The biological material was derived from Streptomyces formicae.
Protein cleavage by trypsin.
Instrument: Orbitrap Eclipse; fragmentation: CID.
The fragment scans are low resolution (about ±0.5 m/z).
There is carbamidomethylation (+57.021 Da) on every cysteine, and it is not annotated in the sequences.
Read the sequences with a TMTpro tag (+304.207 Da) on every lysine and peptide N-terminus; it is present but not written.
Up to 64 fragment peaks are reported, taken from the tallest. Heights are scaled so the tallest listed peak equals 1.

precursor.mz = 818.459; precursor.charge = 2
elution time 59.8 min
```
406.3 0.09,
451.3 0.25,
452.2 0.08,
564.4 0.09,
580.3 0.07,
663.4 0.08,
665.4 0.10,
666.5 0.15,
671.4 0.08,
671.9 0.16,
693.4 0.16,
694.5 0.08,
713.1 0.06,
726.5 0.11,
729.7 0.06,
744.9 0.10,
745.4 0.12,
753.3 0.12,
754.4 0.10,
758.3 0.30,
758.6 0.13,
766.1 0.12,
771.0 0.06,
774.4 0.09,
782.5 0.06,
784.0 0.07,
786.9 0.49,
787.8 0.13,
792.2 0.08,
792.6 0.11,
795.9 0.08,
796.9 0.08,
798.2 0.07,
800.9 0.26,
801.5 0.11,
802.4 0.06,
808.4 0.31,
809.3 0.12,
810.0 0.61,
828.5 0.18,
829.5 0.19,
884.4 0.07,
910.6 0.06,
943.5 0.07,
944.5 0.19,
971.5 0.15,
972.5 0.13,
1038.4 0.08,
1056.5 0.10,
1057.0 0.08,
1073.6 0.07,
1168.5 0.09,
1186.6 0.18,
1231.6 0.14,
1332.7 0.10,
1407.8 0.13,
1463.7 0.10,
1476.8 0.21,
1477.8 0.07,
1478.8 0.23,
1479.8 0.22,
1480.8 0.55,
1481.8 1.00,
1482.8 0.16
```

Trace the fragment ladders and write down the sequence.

In neutral form, the 2+ precursor at m/z 818.459 has a mass of 1634.903 Da.

y series | from C-terminus | start H2O + H+ (19.018):
y1 451.3: +432.3 = K(+304.21)
y2 564.4: +113.1 = L/I
y3 665.4: +101.0 = T
y4 828.5: +163.1 = Y
Delta mass, final y ion to intact peptide (MH+): 807.4 = possibly A + K(+304.21), after taking off the terminal +304.21 (order not shown)

The b-ion series, read from the N-terminus, with a start of 1.007 (one proton):
b1 406.3: +405.3 = T with the terminal +304.21
b(n) 693.4: +287.1 = possibly M + R, or T + W (order not shown)
b(n) 808.4: +115.0 = D
b(n) 971.5: +163.1 = Y
Difference between MH+ less water and the last b ion: 646.4 = a gap that this step does not resolve

Reading, N- to C-terminus: T<287.1>DYTLK (unresolved stretches are given as masses). Read L as L or I.

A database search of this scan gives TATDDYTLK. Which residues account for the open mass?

ATD weighs 287.112, for the gap of 287.1.
Total: 1634.901 Da calculated, 1634.903 Da from the precursor.

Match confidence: confident, 99%
Peak identities:
  808.4 b5
  451.3 y1
  828.5 y4
  693.4 b4
  971.5 b6
  809.3 b5 isotope
  665.4 y3
  406.3 b1
  564.4 y2
  694.5 b4 isotope
  452.2 y1 isotope
  580.3 y7++